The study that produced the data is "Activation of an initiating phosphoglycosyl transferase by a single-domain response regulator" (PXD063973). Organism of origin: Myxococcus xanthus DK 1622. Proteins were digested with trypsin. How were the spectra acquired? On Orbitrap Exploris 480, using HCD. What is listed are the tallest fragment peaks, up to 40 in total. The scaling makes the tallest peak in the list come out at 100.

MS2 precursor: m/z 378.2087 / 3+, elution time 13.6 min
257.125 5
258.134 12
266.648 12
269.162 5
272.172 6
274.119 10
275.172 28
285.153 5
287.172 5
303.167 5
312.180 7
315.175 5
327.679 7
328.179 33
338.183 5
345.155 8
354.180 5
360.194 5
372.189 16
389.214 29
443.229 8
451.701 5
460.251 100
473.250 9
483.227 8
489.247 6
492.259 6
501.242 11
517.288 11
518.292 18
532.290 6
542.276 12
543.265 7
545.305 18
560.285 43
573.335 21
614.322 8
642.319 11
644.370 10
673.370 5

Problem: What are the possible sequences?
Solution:
1. SKSWAIANAGK | 99%

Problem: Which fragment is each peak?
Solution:
y5: 460.251
b5: 560.285
b6-H2O²⁺: 328.179
y4: 389.214
y3: 275.172
y6: 573.335
y4-NH3: 372.189
b5-H2O: 542.276
int(SW): 274.119
y7: 644.370
int(KSWA): 473.250
y5-NH3: 443.229
int(SWA): 345.155
b5-NH3: 543.265
b4: 489.247
a5: 532.290
int(ANA): 257.125
b6: 673.370
b3-H2O: 285.153
y6²⁺: 287.172
b3: 303.167